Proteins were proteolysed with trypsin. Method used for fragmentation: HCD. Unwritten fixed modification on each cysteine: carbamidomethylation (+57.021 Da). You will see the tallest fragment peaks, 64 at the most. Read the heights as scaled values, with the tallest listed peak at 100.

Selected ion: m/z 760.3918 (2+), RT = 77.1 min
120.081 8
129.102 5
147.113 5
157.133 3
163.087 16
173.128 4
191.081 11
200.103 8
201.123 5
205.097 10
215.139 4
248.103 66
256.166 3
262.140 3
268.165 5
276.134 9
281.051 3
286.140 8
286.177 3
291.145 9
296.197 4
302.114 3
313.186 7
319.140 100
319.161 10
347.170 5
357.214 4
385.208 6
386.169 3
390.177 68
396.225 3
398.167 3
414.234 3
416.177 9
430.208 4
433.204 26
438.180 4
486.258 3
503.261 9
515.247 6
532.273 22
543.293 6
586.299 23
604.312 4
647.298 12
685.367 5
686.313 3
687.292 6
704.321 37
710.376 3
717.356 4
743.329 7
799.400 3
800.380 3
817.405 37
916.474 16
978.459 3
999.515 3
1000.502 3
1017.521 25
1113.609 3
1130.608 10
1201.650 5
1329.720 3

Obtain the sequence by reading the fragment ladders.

The precursor appears at m/z 760.3918 with charge 2+; its neutral mass is 1518.769 Da.

From the C-terminus, the y series, with water plus one proton (19.018) as its origin:
y1 147.113: +128.095 = K
y2 262.140: +115.027 = D
y3 319.161: +57.021 = G
y4 433.204: +114.043 = N
y5 532.273: +99.069 = V
y6 647.298: +115.025 = D
y7 704.321: +57.023 = G
y8 817.405: +113.084 = L/I
y9 916.474: +99.069 = V
y10 1017.521: +101.047 = T
y11 1130.608: +113.087 = L/I
y12 1201.650: +71.042 = A
Delta mass, final y ion to intact peptide (MH+): 318.13 = a stretch of undetermined residues

With a proton (1.007) as the starting point, the b ladder from the N-terminus reads:
b1 191.081: +190.074 = F with the terminal +43.01
b2 248.103: +57.022 = G
b3 319.140: +71.037 = A
b4 390.177: +71.037 = A
b5 503.261: +113.084 = L/I
b6 604.312: +101.051 = T

The matching sequence is [Carbamyl]-FGAALTVLGDVNGDK, which has a calculated mass of 1518.768 Da. The ladders do not distinguish L from I.

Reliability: 0.99
Fragment assignments:
m/z 120.081: imm. F
m/z 129.102: y1-H2O
m/z 147.113: y1
m/z 163.087: a1
m/z 173.128: internal TV-CO
m/z 191.081: b1
m/z 200.103: internal GAA
m/z 201.123: internal TV
m/z 215.139: internal LT
m/z 248.103: b2
m/z 256.166: internal AAL
m/z 262.140: y2
m/z 268.165: internal ALT-H2O
m/z 286.140: internal LGD
m/z 286.177: internal ALT
m/z 291.145: a3
m/z 313.186: internal GAAL
m/z 319.140: b3
m/z 319.161: y3
m/z 357.214: internal AALT
m/z 385.208: internal VLGD
m/z 386.169: internal GDVN
m/z 390.177: b4
m/z 416.177: y4-NH3
m/z 433.204: y4
m/z 503.261: b5
m/z 515.247: y5-NH3
m/z 532.273: y5
m/z 586.299: b6-H2O
m/z 604.312: b6
m/z 647.298: y6
m/z 685.367: b7-H2O
m/z 686.313: y7-H2O
m/z 687.292: y7-NH3
m/z 704.321: y7
m/z 799.400: y8-H2O
m/z 800.380: y8-NH3
m/z 817.405: y8
m/z 916.474: y9
m/z 999.515: y10-H2O
m/z 1000.502: y10-NH3
m/z 1017.521: y10
m/z 1130.608: y11
m/z 1201.650: y12